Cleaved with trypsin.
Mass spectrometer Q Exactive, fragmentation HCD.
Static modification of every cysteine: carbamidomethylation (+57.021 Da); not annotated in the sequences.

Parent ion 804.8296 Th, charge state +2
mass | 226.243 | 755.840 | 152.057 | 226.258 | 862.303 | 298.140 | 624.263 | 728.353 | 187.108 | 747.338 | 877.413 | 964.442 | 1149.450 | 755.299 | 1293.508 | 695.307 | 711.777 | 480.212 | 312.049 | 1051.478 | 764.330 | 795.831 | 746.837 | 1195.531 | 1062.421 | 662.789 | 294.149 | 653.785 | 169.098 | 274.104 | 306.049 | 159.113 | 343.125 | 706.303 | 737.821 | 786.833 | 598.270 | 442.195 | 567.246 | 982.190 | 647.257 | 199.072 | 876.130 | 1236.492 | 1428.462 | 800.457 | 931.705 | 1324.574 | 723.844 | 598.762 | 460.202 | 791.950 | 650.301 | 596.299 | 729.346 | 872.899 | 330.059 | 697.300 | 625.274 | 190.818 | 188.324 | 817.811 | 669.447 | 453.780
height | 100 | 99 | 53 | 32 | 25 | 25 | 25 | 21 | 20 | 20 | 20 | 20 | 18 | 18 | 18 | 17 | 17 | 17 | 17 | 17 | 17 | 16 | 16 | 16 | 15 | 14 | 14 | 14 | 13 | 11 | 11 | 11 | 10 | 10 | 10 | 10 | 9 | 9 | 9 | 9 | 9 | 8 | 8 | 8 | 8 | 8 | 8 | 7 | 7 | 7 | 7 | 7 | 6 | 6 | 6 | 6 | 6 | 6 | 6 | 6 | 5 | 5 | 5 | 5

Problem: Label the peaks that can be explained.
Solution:
a2 159.113
b2-H2O 169.098
b2 187.108
SEG internal 274.104
y2 294.149
b3-H2O 298.140
b5-H2O 442.195
b5 460.202
y4 480.212
y5 567.246
y13-H3PO4(2+) 598.270
y6 624.263
y13(2+) 647.257
y14-H3PO4(2+) 662.789
y7 695.307
y15-H3PO4(2+) 706.303
y14(2+) 711.777
b8-H2O 729.346
y15(2+) 755.299
prec-H3PO4(2+) 755.840
y8-H3PO4 764.330
prec-H2O(2+) 795.831
y8 862.303
y9-H3PO4 877.413
y10-H3PO4 964.442
y11-H3PO4 1051.478
y10 1062.421
y11 1149.450
y13-H3PO4 1195.531
y12 1236.492
y13 1293.508
y14-H3PO4 1324.574

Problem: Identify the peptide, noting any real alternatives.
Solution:
  VSEGSSSLS(ph)AGSGEM(ox)K (99%)

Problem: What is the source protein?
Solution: Uncharacterized protein At4g26450 (At4g26450, P0CB21), residues 262 to 277; it is shared, with other genes numbering 2.